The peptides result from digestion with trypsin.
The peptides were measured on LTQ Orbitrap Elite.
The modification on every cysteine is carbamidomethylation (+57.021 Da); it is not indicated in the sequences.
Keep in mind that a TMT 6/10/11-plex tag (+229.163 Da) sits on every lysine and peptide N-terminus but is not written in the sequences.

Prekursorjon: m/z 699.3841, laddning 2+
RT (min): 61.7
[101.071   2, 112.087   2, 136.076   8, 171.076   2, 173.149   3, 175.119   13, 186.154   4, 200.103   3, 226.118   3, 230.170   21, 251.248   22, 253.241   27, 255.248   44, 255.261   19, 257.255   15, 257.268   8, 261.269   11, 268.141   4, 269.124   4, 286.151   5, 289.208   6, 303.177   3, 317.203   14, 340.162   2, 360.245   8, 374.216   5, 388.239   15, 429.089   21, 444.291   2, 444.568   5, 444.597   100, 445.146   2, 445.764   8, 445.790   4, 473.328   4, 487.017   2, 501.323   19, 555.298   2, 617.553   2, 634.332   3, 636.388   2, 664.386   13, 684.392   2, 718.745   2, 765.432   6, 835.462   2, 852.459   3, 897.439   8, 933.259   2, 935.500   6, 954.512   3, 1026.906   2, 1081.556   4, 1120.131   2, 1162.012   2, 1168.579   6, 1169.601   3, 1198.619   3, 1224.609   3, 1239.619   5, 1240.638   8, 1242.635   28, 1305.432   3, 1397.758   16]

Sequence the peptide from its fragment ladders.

Precursor: m/z 699.3841; charge: 2+; neutral mass: 1396.754 Da.

The y ions, taken from the C-terminus, build up from water plus a proton (19.018):
y1 175.119: +156.101 = R
y2 303.177: +128.058 = Q
y3 374.216: +71.039 = A
y 897.439: +523.223 = a gap of unknown composition
y 1081.556: +184.117 = possibly A + L/I (order not shown)
Whole peptide (MH+) minus the last y ion: 316.20 = S with the terminal +229.16

From the N-terminus, the b series, with one proton (1.007) as its origin:
b1 317.203: +316.196 = S with the terminal +229.16
b2 388.239: +71.036 = A
b3 501.323: +113.084 = L/I
b4 664.386: +163.063 = Y
b5 765.432: +101.046 = T
b6 852.459: +87.027 = S

Given the precursor mass, the b ion at 852.459 and the y ion at 374.216 break bonds that are 172.09 apart: possibly A + T (order not shown)

Combined: SALYTS(172.09 Da)AQR. These steps give only the mass of each gap. L = Leu or Ile.

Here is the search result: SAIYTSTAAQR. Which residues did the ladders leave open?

The gap of 172.09 is TA, calculated 172.085.
Whole peptide: calculated 1396.751 Da, measured 1396.754.

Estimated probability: 0.99
Fragment ions: 101.071 immonium Q, 112.087 immonium R-NH3, 136.076 immonium Y, 175.119 y1, 230.170 cleaved tag, 286.151 y2-NH3, 289.208 a1, 303.177 y2, 317.203 b1, 360.245 a2, 374.216 y3, 388.239 b2, 473.328 a3, 501.323 b3, 636.388 a4, 664.386 b4, 765.432 b5, 852.459 b6, 897.439 y8, 935.500 b7-H2O, 1081.556 y10, 1397.758 parent